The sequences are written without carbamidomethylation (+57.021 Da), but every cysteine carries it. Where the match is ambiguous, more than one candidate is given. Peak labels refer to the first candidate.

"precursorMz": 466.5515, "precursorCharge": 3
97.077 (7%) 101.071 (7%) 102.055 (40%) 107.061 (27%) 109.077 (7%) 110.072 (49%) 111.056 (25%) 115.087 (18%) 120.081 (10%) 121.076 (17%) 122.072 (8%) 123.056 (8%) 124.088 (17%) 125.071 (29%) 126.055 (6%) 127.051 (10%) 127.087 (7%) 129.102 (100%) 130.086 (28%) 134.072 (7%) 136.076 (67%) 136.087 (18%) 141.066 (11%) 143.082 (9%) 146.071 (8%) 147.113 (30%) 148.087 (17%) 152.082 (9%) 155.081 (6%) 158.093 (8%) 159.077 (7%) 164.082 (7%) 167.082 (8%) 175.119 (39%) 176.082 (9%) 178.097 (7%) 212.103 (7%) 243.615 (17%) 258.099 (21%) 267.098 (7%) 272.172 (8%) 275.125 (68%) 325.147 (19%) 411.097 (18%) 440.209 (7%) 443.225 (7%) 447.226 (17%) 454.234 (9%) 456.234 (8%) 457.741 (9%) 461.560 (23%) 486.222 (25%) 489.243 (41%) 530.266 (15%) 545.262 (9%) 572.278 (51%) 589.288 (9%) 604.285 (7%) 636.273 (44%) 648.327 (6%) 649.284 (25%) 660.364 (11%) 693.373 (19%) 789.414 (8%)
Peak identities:
y1 +R 175.12
y4 +ANE 489.24
y5 +M(ox) 636.27
b2 +HH 275.13
b4 +PN 486.22
b4++ 243.62
b5 +Y 649.28
b5++ 325.15
y1-NH3 158.09
y5-CH4SO 572.28
immonium E 102.06
immonium H 110.07
immonium Y 136.08
Ranked matches:
#1 HHPNYLM(ox)ANER, 0.99
Modified residues: oxidation on M7; Molecular formula: C59H88N20O18S; Calculated monoisotopic mass: 1396.6306 Da; Precursor error: +1.5 ppm; Explained intensity: 41%; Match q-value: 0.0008; Observed mass: 1396.633 Da; Order not shown by the fragments: P3-N4, A8-E10

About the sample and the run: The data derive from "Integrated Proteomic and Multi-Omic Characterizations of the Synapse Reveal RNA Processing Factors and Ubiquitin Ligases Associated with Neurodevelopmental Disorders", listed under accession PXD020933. Species in the dataset: Homo sapiens and Mus musculus. The sample: strain: hiPSC-derived induced neurons; material: induced neurons; time: 3 weeks; extract: postsynaptic density fraction. enzyme=trypsin. These are HCD spectra acquired on Q Exactive.